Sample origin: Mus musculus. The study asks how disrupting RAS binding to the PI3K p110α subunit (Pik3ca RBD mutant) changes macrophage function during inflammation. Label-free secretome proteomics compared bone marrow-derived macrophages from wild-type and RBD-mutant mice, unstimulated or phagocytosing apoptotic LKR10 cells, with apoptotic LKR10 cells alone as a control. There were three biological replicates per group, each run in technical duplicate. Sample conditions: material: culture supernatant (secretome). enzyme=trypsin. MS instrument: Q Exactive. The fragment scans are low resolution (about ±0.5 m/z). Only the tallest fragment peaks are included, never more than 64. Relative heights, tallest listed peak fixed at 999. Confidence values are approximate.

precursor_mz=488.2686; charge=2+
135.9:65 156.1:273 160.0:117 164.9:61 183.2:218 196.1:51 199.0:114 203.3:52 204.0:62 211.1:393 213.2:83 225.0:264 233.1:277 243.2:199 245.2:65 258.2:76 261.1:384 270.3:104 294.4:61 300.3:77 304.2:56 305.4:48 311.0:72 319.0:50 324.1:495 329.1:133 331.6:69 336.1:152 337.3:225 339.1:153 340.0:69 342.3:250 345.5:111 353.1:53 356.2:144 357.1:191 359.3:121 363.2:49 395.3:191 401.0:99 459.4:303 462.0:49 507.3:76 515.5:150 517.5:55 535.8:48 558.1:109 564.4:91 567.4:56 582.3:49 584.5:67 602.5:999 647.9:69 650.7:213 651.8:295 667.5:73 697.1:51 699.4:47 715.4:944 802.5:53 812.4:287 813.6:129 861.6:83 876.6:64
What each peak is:
602.5 y5+
715.4 y6+
261.1 b2+
812.4 y7+
233.1 a2+
156.1 y1+
225.0 y2-H2O+
243.2 y2+ or b2-H2O+
356.2 b3-H2O+
813.6 y7+ iso1
245.2 y4++
802.5 b7-H2O+
Hits:
- YPLIVFSH (prob. 0.98)
Molecular formula: C49H70N10O11 | Precursor error: +0.1 ppm | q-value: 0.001 | Source protein: Platelet-activating factor acetylhydrolase (Pla2g7, Q60963) | Protein positions: 143-150 | Taxon: Mus musculus | Observed mass: 974.523 Da | Specificity: one end was not made by the enzyme | Order not fixed by the main ion series: V5-S7